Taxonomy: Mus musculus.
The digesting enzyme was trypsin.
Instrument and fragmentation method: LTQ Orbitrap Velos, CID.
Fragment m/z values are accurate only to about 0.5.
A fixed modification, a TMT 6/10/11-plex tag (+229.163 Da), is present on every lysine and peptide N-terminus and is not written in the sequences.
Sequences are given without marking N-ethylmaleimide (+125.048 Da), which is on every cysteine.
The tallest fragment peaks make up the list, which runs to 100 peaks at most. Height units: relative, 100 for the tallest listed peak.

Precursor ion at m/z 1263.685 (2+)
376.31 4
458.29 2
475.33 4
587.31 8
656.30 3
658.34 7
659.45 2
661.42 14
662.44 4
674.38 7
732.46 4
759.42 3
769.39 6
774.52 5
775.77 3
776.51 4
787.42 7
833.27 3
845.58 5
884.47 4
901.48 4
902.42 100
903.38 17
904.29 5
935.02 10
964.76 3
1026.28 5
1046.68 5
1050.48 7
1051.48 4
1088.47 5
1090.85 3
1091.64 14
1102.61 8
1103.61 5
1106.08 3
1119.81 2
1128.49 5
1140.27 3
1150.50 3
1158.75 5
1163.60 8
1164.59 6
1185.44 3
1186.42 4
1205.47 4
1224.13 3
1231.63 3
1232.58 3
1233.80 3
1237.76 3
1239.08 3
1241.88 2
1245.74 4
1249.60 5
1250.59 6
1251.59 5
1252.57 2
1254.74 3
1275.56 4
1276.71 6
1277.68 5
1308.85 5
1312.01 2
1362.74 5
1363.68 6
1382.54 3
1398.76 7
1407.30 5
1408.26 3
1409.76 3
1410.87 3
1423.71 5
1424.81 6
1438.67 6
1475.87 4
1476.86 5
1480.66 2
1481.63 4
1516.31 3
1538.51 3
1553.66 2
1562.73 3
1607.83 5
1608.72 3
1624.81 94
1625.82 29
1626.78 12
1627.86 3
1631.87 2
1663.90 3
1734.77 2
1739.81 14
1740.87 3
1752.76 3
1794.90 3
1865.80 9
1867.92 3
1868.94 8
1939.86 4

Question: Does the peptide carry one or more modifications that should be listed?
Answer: Modifications to report: none.

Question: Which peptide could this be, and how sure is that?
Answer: DLESIDPEFYNSLIWVK (high)

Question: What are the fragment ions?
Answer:
ion	m/z
y1	376.31
y2	475.33
b3	587.31
b4-H2O	656.30
y3	661.42
y3 isotope	662.44
b4	674.38
a5	759.42
b5-H2O	769.39
y4	774.52
b5	787.42
b6-H2O	884.47
b6	902.42
b6 isotope	903.38
y16++	1091.64
b8	1128.49
b9	1275.56
y9	1398.76
b10	1438.67
y11-NH3	1607.83
y11-NH3 isotope	1608.72
y11	1624.81
y11 isotope	1625.82
b13-H2O	1734.77
y12	1739.81
y12 isotope	1740.87
b13	1752.76
b14	1865.80